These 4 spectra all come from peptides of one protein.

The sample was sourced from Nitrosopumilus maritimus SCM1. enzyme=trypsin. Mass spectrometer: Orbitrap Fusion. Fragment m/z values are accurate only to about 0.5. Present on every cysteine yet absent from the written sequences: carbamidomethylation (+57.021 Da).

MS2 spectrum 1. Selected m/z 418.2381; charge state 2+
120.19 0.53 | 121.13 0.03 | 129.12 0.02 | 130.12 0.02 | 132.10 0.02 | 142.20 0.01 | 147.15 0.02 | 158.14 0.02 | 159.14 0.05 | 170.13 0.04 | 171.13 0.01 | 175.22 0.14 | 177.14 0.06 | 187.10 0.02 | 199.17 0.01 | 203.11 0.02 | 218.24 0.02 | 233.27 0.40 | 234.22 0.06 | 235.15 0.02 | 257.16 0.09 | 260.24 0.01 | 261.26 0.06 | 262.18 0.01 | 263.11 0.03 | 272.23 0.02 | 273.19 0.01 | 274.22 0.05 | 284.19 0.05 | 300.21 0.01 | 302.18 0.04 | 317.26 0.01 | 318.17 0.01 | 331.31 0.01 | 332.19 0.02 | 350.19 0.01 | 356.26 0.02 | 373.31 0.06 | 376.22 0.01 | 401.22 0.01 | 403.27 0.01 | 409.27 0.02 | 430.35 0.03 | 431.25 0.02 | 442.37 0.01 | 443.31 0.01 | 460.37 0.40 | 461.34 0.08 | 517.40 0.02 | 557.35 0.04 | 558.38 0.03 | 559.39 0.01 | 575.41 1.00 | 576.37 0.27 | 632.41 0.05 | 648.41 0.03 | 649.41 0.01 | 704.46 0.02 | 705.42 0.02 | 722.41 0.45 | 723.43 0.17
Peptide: LFDSVVR
Certainty: high, 99%
Fragment annotation:
* 120.19 = F immonium
* 158.14 = y1-NH3
* 175.22 = y1
* 233.27 = a2
* 257.16 = y2-NH3
* 261.26 = b2
* 274.22 = y2
* 373.31 = y3
* 460.37 = y4
* 461.34 = y4 isotope
* 557.35 = y5-H2O
* 575.41 = y5
* 576.37 = y5 isotope
* 704.46 = y6-H2O
* 705.42 = y6-NH3
* 722.41 = y6
* 723.43 = y6 isotope

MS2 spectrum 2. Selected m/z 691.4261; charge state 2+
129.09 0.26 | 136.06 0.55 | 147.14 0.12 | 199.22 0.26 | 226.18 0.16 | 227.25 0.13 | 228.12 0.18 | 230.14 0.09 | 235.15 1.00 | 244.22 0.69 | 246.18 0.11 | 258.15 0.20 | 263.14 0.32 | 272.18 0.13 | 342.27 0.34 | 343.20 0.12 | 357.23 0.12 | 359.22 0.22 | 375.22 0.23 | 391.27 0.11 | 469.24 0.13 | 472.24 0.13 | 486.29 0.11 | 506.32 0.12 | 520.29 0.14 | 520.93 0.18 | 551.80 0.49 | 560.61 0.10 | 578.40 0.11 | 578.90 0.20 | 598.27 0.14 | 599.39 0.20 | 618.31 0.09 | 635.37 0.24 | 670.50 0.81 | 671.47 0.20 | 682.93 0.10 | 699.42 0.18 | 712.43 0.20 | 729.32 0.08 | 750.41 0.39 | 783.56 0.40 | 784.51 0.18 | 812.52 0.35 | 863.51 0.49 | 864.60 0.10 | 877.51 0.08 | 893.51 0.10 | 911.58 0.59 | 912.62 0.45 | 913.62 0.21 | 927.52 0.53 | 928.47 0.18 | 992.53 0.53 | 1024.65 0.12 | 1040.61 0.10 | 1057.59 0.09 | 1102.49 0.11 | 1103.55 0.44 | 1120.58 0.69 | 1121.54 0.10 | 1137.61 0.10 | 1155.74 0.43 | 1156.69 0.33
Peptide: IIDKELPVLSVR
Certainty: high, 99%
Fragment annotation:
* 199.22 = a2
* 227.25 = b2
* 342.27 = b3
* 520.93 = y9^2+
* 578.40 = y10^2+
* 599.39 = b5
* 670.50 = y6
* 671.47 = y6 isotope
* 712.43 = b6
* 783.56 = y7
* 784.51 = y7 isotope
* 912.62 = y8
* 913.62 = y8 isotope
* 1040.61 = y9
* 1155.74 = y10
* 1156.69 = y10 isotope

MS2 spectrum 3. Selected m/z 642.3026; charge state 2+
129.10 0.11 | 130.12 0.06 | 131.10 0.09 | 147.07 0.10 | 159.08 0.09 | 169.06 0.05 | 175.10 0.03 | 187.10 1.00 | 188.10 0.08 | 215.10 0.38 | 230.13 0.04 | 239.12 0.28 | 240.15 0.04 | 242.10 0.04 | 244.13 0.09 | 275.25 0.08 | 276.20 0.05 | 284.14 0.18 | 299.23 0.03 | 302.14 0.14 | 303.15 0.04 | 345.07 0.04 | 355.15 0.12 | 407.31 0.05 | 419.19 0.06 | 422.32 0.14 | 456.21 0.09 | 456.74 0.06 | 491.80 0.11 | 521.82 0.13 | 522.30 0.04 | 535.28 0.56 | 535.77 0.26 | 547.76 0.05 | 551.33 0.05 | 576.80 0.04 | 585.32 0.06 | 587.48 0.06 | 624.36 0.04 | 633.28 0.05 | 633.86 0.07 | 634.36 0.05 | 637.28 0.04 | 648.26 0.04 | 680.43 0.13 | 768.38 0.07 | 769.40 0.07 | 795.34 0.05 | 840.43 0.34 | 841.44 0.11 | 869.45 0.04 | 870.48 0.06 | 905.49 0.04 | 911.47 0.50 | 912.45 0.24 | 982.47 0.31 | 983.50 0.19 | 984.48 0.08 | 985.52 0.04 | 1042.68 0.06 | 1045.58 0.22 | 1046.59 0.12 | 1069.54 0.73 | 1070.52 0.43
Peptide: DVSAACEEFKK
Certainty: high, 99%
Fragment annotation:
* 129.10 = y1-H2O
* 147.07 = y1
* 187.10 = a2
* 215.10 = b2
* 275.25 = y2
* 284.14 = b3-H2O
* 302.14 = b3
* 355.15 = b4-H2O
* 422.32 = y3
* 456.21 = y7^2+
* 491.80 = y8^2+
* 535.28 = y9^2+
* 551.33 = y4
* 633.28 = precursor-H2O^2+
* 680.43 = y5
* 840.43 = y6
* 841.44 = y6 isotope
* 911.47 = y7
* 912.45 = y7 isotope
* 982.47 = y8
* 983.50 = y8 isotope
* 1069.54 = y9
* 1070.52 = y9 isotope

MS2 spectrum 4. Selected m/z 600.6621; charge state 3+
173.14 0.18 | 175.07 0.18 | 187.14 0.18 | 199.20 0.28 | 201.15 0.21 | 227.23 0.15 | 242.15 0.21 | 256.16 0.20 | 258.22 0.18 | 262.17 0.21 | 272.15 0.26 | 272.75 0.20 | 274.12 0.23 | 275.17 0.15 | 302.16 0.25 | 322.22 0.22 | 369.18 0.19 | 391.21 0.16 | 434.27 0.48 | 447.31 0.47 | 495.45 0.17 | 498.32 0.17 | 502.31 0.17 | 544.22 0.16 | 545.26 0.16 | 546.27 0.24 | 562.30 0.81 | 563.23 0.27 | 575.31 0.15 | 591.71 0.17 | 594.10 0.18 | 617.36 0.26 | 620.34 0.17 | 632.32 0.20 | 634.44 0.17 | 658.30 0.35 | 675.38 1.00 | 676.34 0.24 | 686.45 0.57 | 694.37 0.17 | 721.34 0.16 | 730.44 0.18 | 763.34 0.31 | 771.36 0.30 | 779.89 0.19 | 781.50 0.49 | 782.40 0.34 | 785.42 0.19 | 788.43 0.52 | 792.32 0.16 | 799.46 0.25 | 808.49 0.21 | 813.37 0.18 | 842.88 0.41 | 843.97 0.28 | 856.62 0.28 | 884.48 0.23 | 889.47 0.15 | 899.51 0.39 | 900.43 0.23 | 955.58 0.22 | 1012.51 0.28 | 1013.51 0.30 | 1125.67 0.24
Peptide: KIPGVDECIIIQTASR
Certainty: high, 99%
Fragment annotation:
* 175.07 = y1
* 242.15 = b2
* 262.17 = y2
* 322.22 = b3-NH3
* 434.27 = y4
* 495.45 = b5
* 562.30 = y5
* 620.34 = b11^2+
* 675.38 = y6
* 676.34 = y6 isotope
* 779.89 = y14^2+
* 788.43 = y7
* 813.37 = b15^2+
* 884.48 = y8-NH3
* 899.51 = b8
* 900.43 = b8 isotope
* 1012.51 = b9
* 1125.67 = b10

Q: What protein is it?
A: Glutamyl-tRNA reductase (hemA, A9A333).

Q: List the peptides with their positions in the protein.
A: DVSAACEEFKK (30-40), KIPGVDECIIIQTASR (40-55), LFDSVVR (160-166), IIDKELPVLSVR (341-352).

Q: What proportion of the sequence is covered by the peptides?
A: 13% of the protein: 45 of 358 residues.